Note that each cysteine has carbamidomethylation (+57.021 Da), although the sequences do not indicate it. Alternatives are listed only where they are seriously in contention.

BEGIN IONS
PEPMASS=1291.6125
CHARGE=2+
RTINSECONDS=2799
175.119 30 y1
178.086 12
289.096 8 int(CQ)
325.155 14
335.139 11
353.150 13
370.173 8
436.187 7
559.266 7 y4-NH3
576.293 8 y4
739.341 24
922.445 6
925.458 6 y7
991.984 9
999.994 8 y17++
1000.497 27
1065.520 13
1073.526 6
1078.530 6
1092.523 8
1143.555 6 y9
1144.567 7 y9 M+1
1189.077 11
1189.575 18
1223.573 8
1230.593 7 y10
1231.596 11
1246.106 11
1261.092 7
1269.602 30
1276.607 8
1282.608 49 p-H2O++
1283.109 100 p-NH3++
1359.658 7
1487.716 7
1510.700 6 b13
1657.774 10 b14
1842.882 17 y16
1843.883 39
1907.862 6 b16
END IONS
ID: (carb)-YFTERPASTQQSAFSYVCQLR (speculative)

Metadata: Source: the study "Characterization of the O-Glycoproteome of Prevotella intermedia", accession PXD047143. The sample was sourced from Prevotella intermedia ATCC 25611 = DSM 20706. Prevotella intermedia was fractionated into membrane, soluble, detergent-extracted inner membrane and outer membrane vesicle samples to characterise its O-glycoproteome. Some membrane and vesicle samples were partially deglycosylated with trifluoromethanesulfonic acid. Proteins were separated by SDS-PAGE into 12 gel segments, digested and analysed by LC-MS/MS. Conditions of this sample: strain: ATCC 25611. The proteins underwent trypsin digestion. The instrument used was Orbitrap Fusion Lumos.